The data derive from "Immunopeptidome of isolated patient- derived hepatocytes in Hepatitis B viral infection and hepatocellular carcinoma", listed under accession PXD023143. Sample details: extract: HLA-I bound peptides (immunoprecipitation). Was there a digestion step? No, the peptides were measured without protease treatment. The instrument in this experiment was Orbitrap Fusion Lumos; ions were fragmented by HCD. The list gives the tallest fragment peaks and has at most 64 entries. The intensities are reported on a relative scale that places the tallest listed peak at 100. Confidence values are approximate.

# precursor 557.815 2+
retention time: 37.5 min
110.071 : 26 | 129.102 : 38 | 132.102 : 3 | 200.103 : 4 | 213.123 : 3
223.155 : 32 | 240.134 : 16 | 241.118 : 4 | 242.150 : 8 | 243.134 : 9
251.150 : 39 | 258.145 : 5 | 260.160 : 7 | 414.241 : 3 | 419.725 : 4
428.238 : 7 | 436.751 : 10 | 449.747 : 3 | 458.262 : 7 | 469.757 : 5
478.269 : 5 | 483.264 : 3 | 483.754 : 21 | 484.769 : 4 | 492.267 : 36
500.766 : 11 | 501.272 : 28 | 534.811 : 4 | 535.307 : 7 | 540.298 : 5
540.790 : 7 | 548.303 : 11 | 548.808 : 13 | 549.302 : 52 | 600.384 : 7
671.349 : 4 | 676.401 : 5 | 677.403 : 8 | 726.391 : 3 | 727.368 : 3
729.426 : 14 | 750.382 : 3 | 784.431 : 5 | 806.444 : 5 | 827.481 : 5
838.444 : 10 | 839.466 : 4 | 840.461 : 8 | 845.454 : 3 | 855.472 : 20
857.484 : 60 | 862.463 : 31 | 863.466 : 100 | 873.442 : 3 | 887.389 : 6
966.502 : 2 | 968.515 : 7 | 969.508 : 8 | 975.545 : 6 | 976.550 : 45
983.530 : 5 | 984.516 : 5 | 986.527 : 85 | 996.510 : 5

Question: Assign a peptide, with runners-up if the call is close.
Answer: KEQERLAQL
Conf.: confident, 99%

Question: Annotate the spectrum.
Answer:
ion	m/z
y1	132.102
AQ internal	200.103
b2-H2O	240.134
b2-NH3	241.118
y2-H2O	242.150
y2-NH3	243.134
b2	258.145
y2	260.160
b7-NH3²⁺	419.725
b7²⁺	428.238
b8-H2O²⁺	483.264
b8-NH3²⁺	483.754
b8²⁺	492.267
p-H2O²⁺	548.808
p-NH3²⁺	549.302
y5	600.384
b5	671.349
y6	729.426
b6	784.431
b7-NH3	838.444
y7-H2O	839.466
y7-NH3	840.461
b7	855.472
y7	857.484
b8-NH3	966.502
y8-H2O	968.515
y8-NH3	969.508
b8	983.530
y8	986.527

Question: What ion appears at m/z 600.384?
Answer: Assignment for m/z 600.384: y5, i.e. the last 5 residues (RLAQL), charge 1+.